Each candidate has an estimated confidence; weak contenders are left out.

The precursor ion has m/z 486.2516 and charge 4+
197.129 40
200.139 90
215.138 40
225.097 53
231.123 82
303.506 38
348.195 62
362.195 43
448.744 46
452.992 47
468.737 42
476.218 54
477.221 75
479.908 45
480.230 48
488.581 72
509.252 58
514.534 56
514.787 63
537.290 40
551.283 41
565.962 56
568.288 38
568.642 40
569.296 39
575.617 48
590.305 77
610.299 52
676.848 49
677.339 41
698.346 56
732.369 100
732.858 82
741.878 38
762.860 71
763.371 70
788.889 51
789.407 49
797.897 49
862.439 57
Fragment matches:
* 477.22 = y(4)
* 590.31 = y(5) +I
* 200.14 = b(2) +AK
* 610.30 = b(6)
* 362.20 = b(7)^2+ +I
* 676.85 = b(12)^2+
* 797.90 = b(14)^2+ +IE
* 862.44 = b(15)^2+ +E
* 789.41 = b(14)-NH3^2+
Rank 1: AKHSGEISERKEIEELS
How sure: highly likely, 90%
Alternatives: -
Elemental formula: C81H136N24O31
Mass error: -1.6 ppm
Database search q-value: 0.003
From protein: B-cell scaffold protein with ankyrin repeats (BANK1, Q8NDB2)
Organism: Homo sapiens
Precursor neutral mass: 1940.977 Da

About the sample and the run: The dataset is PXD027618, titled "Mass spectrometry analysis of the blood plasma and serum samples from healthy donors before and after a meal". Taxon: Homo sapiens. Recorded for this sample: material: blood serum; clinical group: healthy; extract: endogenous peptides (below 10 kDa ultrafiltrate, C18 desalted). The spectra come from peptides that were not subjected to protease digestion. Source instrument: Q Exactive HF.